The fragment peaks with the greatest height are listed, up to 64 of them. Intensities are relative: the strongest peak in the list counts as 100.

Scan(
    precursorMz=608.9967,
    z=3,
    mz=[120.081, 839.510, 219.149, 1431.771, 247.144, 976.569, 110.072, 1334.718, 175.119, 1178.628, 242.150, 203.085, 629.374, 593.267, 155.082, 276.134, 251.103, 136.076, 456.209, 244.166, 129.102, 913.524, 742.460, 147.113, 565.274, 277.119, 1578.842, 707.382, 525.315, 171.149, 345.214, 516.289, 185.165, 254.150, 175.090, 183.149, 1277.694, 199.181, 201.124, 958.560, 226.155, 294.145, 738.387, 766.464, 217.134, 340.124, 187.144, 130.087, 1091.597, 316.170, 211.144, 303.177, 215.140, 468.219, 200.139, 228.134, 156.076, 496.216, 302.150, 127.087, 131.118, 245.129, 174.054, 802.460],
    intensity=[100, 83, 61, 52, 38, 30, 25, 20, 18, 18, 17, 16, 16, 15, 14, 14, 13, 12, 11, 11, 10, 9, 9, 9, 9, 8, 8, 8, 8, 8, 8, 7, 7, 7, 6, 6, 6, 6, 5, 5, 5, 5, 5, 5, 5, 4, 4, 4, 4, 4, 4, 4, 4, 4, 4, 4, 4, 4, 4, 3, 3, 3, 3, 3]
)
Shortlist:
  VFFPGVSDHPILNVQR: 0.99
Modified residues: none
Matched intensity: 71%
Bond coverage: 13 of 15
Observed mass: 1823.968 Da
Order taken from the database: V1-F2, N13-V14
Interpreted peaks: 110.072 -> H immonium, 120.081 -> F immonium, 127.087 -> int(PG-28), 155.082 -> int(PG), 175.119 -> y1, 183.149 -> int(PI-28), 200.139 -> int(LN-28), 211.144 -> int(PI), 217.134 -> int(FP-28), 219.149 -> a2, 228.134 -> int(LN), 245.129 -> int(FP), 247.144 -> b2, 254.150 -> int(PGV), 302.150 -> int(FPG), 303.177 -> y2, 340.124 -> int(SDH), 456.209 -> int(PGVSD), 516.289 -> y4, 593.267 -> int(PGVSDH), 629.374 -> y5, 707.382 -> y13-18(2+), 742.460 -> y6, 839.510 -> y7, 976.569 -> y8, 1091.597 -> y9, 1178.628 -> y10, 1277.694 -> y11, 1334.718 -> y12, 1431.771 -> y13, 1578.842 -> y14

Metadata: Species listed for the study: Spodoptera frugiperda and Trichoplusia ni. Sample conditions: strain: Sf21; material: cells; extract: tryptic peptides, high pH reversed-phase prefractionated; method: MaxQuant Andromeda peak list, HCD FTMS. Digestion of the proteins employed trypsin. Peaks come from MaxQuant's processed lists, in which most multiply charged fragments are given as 1+.